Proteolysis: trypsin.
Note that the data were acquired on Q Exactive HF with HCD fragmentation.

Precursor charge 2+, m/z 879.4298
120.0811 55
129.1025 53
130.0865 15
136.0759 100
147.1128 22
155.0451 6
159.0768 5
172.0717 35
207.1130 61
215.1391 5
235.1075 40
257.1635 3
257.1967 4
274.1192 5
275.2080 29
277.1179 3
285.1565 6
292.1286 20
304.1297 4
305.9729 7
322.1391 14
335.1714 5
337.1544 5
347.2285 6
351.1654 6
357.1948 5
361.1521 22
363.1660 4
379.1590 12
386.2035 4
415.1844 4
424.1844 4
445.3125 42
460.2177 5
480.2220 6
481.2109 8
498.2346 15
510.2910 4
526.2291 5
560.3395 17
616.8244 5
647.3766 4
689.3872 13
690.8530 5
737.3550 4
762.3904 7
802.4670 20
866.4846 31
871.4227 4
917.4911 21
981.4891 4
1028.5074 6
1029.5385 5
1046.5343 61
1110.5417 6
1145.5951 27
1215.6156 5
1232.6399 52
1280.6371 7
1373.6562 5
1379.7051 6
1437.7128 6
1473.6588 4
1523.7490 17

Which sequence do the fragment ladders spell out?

The precursor at m/z 879.4298 with charge 2+ has a neutral mass of 1756.845 Da.

y ladder as read from the C-terminus, with water plus a proton (19.018) as the base:
y1 147.1128: +128.0950 = K
y2 275.2080: +128.0952 = K
y4 445.3125: +170.1045 = perhaps A + V, or G + L/I (order unknown)
y5 560.3395: +115.0270 = D
y6 689.3872: +129.0477 = E
y7 802.4670: +113.0798 = L/I
y8 917.4911: +115.0241 = D
y9 1046.5343: +129.0432 = E
y10 1145.5951: +99.0608 = V
y11 1232.6399: +87.0448 = S
y12 1379.7051: +147.0652 = F
y14 1523.7490: +144.0439 = perhaps G + S (order unknown)
MH+ exceeds the last y ion by 234.10, corresponding to perhaps A + Y, or F + S, or H + P (order unknown)

b-ion series, N-terminus onward, starting at 1.007 (a proton):
b2 235.1075: +234.1002 = perhaps A + Y, or F + S, or H + P (order unknown)
b3 322.1391: +87.0316 = S
b4 379.1590: +57.0199 = G
b5 526.2291: +147.0701 = F

Result: [gap 234.1002]SGFSVEDLED[gap 170.1045]KK, incomplete where a mass is shown. I and L are not distinguished.

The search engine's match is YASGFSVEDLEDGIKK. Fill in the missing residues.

YA accounts for the 234.1002 gap (calc. 234.100).
GI accounts for the 170.1045 gap (calc. 170.106).
The peptide's calculated mass is 1756.852 Da.

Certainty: confident, 99%
Ions assigned:
- 147.1128: y1
- 275.2080: y2
- 445.3125: y4
- 560.3395: y5
- 689.3872: y6
- 802.4670: y7
- 917.4911: y8
- 1046.5343: y9
- 1145.5951: y10
- 1232.6399: y11
- 616.8244: y11^2
- 1379.7051: y12
- 1523.7490: y14
- 762.3904: y14^2
- 235.1075: b2
- 322.1391: b3
- 379.1590: b4
- 526.2291: b5
- 129.1025: y1-H2O
- 130.0865: y1-NH3
- 257.1967: y2-H2O
- 1215.6156: y11-NH3
- 304.1297: b3-H2O
- 361.1521: b4-H2O
- 207.1130: a2
- 351.1654: a4
- 498.2346: a5
- 159.0768: internal AS
- 274.1192: internal SGF-H2O
- 292.1286: internal SGF
- 363.1660: internal ASGF
- 415.1844: internal LEDG
- 120.0811: Imm-F
- 136.0759: Imm-Y